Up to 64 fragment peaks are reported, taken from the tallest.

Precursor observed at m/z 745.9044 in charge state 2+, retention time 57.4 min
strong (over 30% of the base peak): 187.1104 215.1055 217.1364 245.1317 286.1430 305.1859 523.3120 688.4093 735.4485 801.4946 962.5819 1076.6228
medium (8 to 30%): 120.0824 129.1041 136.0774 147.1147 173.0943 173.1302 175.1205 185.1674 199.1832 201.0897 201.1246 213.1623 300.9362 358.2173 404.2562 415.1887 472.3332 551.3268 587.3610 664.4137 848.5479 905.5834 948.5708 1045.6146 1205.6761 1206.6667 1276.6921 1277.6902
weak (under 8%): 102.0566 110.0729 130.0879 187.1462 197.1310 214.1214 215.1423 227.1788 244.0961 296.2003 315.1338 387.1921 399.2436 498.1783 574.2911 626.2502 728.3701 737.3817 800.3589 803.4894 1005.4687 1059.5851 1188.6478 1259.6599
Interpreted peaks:
147.1147	y1
305.1859	y3
404.2562	y4
551.3268	y5
664.4137	y6
735.4485	y7
962.5819	y10
1076.6228	y11
1205.6761	y12
1276.6921	y13
215.1055	b2
286.1430	b3
415.1887	b4
129.1041	y1-H2O
130.0879	y1-NH3
1059.5851	y11-NH3
1188.6478	y12-NH3
626.2502	b7-NH3
187.1104	a2
387.1921	a4
173.0943	internal AE-CO
201.0897	internal AE
244.0961	internal EN
315.1338	internal AEN
102.0566	E immonium
120.0824	F immonium
1277.6902	y13 M+1
Peptide: DVAENGGIALFVGTK (very high, 99%)
Modifications: none
Formula: C66H107N17O22
Calculated monoisotopic mass: 1489.7777 Da
Mass error: +11.1 ppm
Bond coverage: 10 of 14
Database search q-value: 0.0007
Observed mass: 1489.794 Da
Residues the ladder does not order: D1-V2, G6-I8, G13-T14

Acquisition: Sample details: material: bacterial cells; medium: meat simulation medium; time: exponential growth phase. Digestion enzyme: trypsin. Measured on Q Exactive HF-X (HCD).